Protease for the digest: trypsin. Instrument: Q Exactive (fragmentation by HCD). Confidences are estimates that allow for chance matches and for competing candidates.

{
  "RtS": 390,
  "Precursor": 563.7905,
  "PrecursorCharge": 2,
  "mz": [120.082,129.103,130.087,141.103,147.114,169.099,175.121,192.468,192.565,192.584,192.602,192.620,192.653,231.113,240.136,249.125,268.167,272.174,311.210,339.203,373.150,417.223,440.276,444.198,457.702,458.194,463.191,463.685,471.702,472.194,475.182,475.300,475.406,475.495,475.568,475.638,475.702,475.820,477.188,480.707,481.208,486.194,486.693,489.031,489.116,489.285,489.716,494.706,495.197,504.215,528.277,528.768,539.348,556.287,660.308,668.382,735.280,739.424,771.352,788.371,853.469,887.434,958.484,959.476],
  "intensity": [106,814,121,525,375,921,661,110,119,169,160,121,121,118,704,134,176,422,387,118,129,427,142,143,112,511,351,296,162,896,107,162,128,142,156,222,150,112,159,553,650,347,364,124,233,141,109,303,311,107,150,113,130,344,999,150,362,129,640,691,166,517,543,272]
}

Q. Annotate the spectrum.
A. 141.103 is a2 | 169.099 is b2 | 175.121 is y1 | 240.136 is b3 | 268.167 is internal PAV | 311.210 is a4 | 339.203 is b4 | 417.223 is y3 | 528.277 is y10²⁺ | 660.308 is y6 | 771.352 is y7-NH3 | 788.371 is y7 | 887.434 is y8 | 958.484 is y9

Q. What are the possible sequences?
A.
1. APAVQGADNQR (near certain, 99%)

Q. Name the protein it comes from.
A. Coiled-coil domain-containing protein 8 (CCDC8, Q9H0W5), residues 419 to 429.